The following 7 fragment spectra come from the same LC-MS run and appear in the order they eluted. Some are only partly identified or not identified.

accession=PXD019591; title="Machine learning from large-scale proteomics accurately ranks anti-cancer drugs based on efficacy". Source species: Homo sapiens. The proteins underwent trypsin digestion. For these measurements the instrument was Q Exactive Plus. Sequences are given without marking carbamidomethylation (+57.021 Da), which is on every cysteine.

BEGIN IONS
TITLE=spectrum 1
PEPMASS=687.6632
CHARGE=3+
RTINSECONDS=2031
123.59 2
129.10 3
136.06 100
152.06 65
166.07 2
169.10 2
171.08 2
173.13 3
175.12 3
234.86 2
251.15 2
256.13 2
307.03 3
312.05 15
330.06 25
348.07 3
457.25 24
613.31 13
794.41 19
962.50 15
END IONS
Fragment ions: {"y(1)+": 175.12, "internal GPT": 256.13, "y(4)+": 457.25, "y(6)-H3PO4+": 613.31, "b(8)+": 794.41, "b(10)+": 962.50}
Top hit: RPPGPTTSPASTSLSS[Phospho]PGQR (moderate) or RPPGPTTSPASTSLS[Phospho]SPGQR (very weak)
Too few site-determining ions to place the modification firmly.
Measured neutral mass: 2059.968 Da

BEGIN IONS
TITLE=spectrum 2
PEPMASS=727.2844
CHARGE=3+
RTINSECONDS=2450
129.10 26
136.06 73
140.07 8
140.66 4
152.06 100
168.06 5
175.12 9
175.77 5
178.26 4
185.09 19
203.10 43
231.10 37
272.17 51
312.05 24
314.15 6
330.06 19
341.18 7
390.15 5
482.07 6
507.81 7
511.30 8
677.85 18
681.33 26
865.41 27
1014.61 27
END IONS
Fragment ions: {"y(1)+": 175.12, "a(2)+": 203.10, "b(2)+": 231.10, "y(2)+": 272.17, "y(6)++": 390.15, "y(6)-H3PO4+": 681.33, "y(8)-H3PO4+": 865.41}
Top hit: TEMDKSPFNS[Phospho]PSPQDS[Phospho]PR (weak) or TEMDKS[Phospho]PFNSPSPQDS[Phospho]PR (very weak)
Too few site-determining ions to place the modification firmly.
Measured neutral mass: 2178.831 Da

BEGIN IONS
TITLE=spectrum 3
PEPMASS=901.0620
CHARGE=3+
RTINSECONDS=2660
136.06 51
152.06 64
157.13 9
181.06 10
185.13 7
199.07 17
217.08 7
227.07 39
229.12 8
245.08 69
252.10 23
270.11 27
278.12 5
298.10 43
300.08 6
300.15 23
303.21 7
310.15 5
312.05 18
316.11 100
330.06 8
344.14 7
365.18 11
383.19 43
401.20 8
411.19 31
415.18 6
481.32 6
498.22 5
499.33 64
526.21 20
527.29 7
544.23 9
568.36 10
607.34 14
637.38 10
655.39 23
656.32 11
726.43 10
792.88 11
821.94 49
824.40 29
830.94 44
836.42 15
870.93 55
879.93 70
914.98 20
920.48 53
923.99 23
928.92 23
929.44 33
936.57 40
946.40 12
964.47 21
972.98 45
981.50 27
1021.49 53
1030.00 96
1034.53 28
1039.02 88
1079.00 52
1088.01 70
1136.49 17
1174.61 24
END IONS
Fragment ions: {"internal AL-CO": 157.13, "internal AL": 185.13, "a(2)+": 217.08, "b(2)-H2O+": 227.07, "internal LD": 229.12, "b(2)+": 245.08, "b(3)-H2O+": 298.10, "internal DAL": 300.15, "y(2)+": 303.21, "b(3)+": 316.11, "internal LDD": 344.14, "b(4)-H2O+": 411.19, "internal DALD": 415.18, "y(4)-H2O+": 481.32, "y(4)+": 499.33, "b(5)-H2O+": 526.21, "b(5)+": 544.23, "y(5)-H3PO4+": 568.36, "y(6)-H3PO4+": 655.39, "y(7)-H3PO4+": 726.43, "y(7)+": 824.40, "y(16)-H3PO4++": 836.42, "y(17)-H3PO4++": 879.93, "y(17)++": 928.92, "y(9)-H3PO4+": 936.57, "y(19)-H3PO4++": 972.98, "y(9)+": 1034.53, "y(21)-H3PO4++": 1088.01, "y(11)-H3PO4+": 1174.61}
Top hit: EDALDDSVSSSSVHAS[Phospho]PLASS[Phospho]PVRK (strong)
PTMs: phosphorylation on S16 and phosphorylation on S21
Chemical formula: C105H175N31O48P2
Measured neutral mass: 2700.164 Da

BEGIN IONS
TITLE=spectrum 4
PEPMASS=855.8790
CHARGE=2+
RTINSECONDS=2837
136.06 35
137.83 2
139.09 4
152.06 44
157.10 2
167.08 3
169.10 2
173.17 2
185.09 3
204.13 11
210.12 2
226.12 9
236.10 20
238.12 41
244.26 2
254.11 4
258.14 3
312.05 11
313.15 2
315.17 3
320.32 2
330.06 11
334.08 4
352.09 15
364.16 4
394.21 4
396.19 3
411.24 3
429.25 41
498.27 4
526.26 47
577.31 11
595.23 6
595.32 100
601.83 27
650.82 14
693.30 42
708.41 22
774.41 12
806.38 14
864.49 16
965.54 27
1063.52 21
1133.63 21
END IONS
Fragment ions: {"internal GV": 157.10, "internal PS-H2O": 167.08, "internal AP": 169.10, "internal PS": 185.09, "y(2)+": 204.13, "b(3)+": 226.12, "internal TGV": 258.14, "b(4)+": 313.15, "y(3)-NH3+": 315.17, "internal PSS[Phospho]-H2O": 334.08, "internal PSS[Phospho]": 352.09, "y(4)-H2O+": 411.24, "y(4)+": 429.25, "y(5)-H3PO4+": 498.27, "y(6)-H3PO4+": 595.32, "y(13)-H3PO4++": 650.82, "y(6)+": 693.30, "y(7)-H3PO4+": 708.41, "y(7)+": 806.38, "y(9)-H3PO4+": 864.49, "y(10)-H3PO4+": 965.54, "y(10)+": 1063.52, "y(12)-H3PO4+": 1133.63}
Top hit: GAPSS[Phospho]PATGVLPS[Phospho]PQGK (very strong)
PTMs: phosphorylation on S5 and phosphorylation on S13
Chemical formula: C67H113N19O29P2
Measured neutral mass: 1709.743 Da

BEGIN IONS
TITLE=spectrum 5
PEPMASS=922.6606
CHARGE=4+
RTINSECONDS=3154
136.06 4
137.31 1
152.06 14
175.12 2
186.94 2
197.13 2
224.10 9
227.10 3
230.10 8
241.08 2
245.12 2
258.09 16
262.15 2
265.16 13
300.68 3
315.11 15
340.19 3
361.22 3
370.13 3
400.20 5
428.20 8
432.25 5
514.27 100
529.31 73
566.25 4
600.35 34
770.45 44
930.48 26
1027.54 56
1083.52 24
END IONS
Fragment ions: {"y(1)+": 175.12, "internal PV": 197.13, "internal EP": 227.10, "internal PC-CO": 230.10, "y(2)-NH3+": 245.12, "internal PC": 258.09, "y(2)+": 262.15, "y(5)++": 265.16, "y(6)++": 300.68, "internal PCG": 315.11, "internal PEL": 340.19, "y(3)+": 361.22, "b(4)-H2O+": 370.13, "internal LPCG": 428.20, "y(4)+": 432.25, "y(10)++": 514.27, "y(5)+": 529.31, "b(6)-H2O+": 566.25, "y(6)+": 600.35, "y(8)+": 770.45, "y(9)+": 930.48, "y(10)+": 1027.54, "y(20)++": 1083.52}
Top hit: ENSGPVENGVS[Phospho]DQEGEEQAREPELPCGLAPAVSR (weak) or ENS[Phospho]GPVENGVSDQEGEEQAREPELPCGLAPAVSR (weak)
Too few site-determining ions to place the modification firmly.
Measured neutral mass: 3686.613 Da

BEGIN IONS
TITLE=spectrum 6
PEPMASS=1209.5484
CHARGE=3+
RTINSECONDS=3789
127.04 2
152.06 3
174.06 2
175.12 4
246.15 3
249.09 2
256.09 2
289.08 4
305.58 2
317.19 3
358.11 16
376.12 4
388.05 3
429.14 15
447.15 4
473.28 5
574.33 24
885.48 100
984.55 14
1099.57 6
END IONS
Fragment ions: {"b(1)+": 174.06, "y(1)+": 175.12, "y(2)+": 246.15, "internal M[Oxidation]T": 249.09, "b(2)+": 289.08, "y(3)+": 317.19, "b(3)-H2O+": 358.11, "b(3)+": 376.12, "b(4)-H2O+": 429.14, "b(4)+": 447.15, "y(5)+": 473.28, "y(6)+": 574.33, "y(9)+": 885.48, "y(10)+": 984.55, "y(11)+": 1099.57}
Top hit: [Acetyl]-MDSAGQDINLNS[Phospho]PNKGLLSDSM[Oxidation]TDVPVDTGVAAR (weak) or [Acetyl]-MDSAGQDINLNSPNKGLLSDS[Phospho]M[Oxidation]TDVPVDTGVAAR (very weak) or [Acetyl]-MDSAGQDINLNSPNKGLLS[Phospho]DSM[Oxidation]TDVPVDTGVAAR (very weak)
Too few site-determining ions to place the modification firmly.
Measured neutral mass: 3625.623 Da

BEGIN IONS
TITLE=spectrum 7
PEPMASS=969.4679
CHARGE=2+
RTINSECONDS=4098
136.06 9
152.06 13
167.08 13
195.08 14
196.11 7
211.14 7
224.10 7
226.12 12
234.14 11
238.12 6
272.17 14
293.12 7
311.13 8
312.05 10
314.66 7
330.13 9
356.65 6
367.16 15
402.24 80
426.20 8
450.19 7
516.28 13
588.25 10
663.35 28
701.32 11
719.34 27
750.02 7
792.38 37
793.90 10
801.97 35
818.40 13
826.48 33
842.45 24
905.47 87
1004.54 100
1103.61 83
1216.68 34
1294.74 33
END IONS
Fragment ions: {"y(2)+": 234.14, "b(4)-H3PO4+": 311.13, "internal PGPD": 367.16, "y(4)+": 402.24, "y(5)+": 516.28, "y(6)+": 663.35, "y(7)+": 792.38, "y(16)++": 842.45, "y(8)+": 905.47, "y(9)+": 1004.54, "y(10)+": 1103.61, "y(11)+": 1216.68}
Top hit: SS[Phospho]PGPDTLVVLEFNPASK (moderate) or S[Phospho]SPGPDTLVVLEFNPASK (very weak)
Too few site-determining ions to place the modification firmly.
Measured neutral mass: 1936.921 Da